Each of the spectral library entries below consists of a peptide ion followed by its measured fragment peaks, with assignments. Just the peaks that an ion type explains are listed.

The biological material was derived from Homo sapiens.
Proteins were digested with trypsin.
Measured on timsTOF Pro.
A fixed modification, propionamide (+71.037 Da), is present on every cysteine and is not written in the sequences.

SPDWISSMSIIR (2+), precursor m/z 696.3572
m/z: 227.176; intensity: 5; annotation: int(II)
m/z: 282.109; intensity: 7; annotation: b3-18
m/z: 300.119; intensity: 29; annotation: b3
m/z: 399.168; intensity: 8; annotation: int(PDW)
m/z: 458.205; intensity: 34; annotation: a4
m/z: 486.200; intensity: 39; annotation: b4
m/z: 488.319; intensity: 7; annotation: y4
m/z: 512.246; intensity: 6; annotation: int(PDWI)
m/z: 571.289; intensity: 13; annotation: a5
m/z: 581.265; intensity: 5; annotation: b5-18
m/z: 599.281; intensity: 38; annotation: b5
m/z: 619.361; intensity: 12; annotation: y5
m/z: 652.840; intensity: 14; annotation: y11(2+)
m/z: 706.391; intensity: 28; annotation: y6
m/z: 793.422; intensity: 100; annotation: y7
m/z: 906.504; intensity: 56; annotation: y8
m/z: 1092.586; intensity: 20; annotation: y9
m/z: 1207.607; intensity: 17; annotation: y10
Confidence: 99%

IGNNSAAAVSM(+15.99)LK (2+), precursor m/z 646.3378
m/z: 494.270; intensity: 50; annotation: y4
m/z: 495.267; intensity: 16; annotation: y10-18(2+)
m/z: 593.336; intensity: 20; annotation: y5
m/z: 637.329; intensity: 16; annotation: precursor-18(2+)
m/z: 637.826; intensity: 40; annotation: precursor-17(2+)
m/z: 664.370; intensity: 81; annotation: y6
m/z: 671.414; intensity: 26; annotation: y7-64
m/z: 735.409; intensity: 100; annotation: y7
m/z: 742.448; intensity: 17; annotation: y8-64
m/z: 806.445; intensity: 76; annotation: y8
m/z: 893.475; intensity: 55; annotation: y9
m/z: 1007.516; intensity: 32; annotation: y10
m/z: 1178.572; intensity: 14; annotation: y12
Confidence: 99%